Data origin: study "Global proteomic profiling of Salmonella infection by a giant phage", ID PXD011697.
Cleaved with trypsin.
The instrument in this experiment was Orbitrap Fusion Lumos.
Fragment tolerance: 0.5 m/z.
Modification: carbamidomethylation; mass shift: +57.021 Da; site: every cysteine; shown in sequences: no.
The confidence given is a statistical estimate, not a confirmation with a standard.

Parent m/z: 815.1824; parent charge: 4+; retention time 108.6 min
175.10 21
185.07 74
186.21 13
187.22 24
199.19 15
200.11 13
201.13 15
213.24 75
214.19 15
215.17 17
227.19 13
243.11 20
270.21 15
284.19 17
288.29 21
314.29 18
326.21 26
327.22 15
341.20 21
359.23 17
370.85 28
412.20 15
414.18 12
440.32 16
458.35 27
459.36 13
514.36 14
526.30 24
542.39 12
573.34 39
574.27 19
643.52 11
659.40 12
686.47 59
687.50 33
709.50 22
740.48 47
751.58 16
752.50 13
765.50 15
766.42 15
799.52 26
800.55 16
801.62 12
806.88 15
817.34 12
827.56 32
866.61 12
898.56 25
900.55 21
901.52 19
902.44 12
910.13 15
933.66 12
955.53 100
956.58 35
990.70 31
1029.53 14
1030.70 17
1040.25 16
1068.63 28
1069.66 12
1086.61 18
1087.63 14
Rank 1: IVILPHQDLCPDGAVLEAETGETILDVALR
Match confidence: very strong, 99%
Lower-ranked matches: none
Explained intensity: 45%
Bond coverage: 12 of 29
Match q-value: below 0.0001
Measured neutral mass: 3256.700 Da
Order taken from the database: I1-V2, L4-A14, V15-T20, G21-E22
What each peak is:
y1	175.10
a2	185.07
b2	213.24
y2-H2O	270.21
y2	288.29
b3	326.21
y3-H2O	341.20
y3	359.23
y4-H2O	440.32
y4	458.35
y5	573.34
y5 isotope	574.27
y6	686.47
y6 isotope	687.50
b14++	765.50
y7	799.52
y7 isotope	800.55
b8-H2O	898.56
y8	900.55
y9 or b9	1029.53
y10-H2O	1068.63
y10-H2O isotope	1069.66
y10	1086.61
y10 isotope	1087.63